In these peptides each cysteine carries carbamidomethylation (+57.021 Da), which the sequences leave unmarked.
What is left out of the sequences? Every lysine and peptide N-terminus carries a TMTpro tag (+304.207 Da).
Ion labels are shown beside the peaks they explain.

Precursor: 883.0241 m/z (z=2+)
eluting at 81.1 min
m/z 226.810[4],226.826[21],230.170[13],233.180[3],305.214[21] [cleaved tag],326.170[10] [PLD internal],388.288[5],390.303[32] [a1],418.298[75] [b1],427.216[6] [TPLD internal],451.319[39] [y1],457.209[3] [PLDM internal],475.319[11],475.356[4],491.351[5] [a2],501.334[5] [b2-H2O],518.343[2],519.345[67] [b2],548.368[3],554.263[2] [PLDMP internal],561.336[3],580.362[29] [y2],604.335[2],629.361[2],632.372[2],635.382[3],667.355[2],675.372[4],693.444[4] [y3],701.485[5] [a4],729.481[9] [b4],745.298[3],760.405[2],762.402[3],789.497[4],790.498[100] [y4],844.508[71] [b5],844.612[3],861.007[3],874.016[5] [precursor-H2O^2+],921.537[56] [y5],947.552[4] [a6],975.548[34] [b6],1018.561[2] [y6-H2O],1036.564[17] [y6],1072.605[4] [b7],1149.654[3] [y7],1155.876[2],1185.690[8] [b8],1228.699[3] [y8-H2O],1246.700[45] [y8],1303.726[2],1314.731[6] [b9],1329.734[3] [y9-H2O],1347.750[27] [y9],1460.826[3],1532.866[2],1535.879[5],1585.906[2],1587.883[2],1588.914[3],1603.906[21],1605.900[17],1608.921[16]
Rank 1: ITPLDMPIEK
ID confidence: 65%
Alternative assignments: LTPLDMPIEK (35%)

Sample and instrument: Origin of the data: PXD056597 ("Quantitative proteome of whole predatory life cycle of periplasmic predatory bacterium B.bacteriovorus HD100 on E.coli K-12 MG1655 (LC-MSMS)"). The sample comes from Bdellovibrio bacteriovorus HD100. Sample details: strain: HD100 and K-12 MG1655; material: cell pellet; genotype: wild type; medium: Ca/HEPES buffer. The sample was digested using trypsin. MS/MS acquired on Orbitrap Fusion Lumos.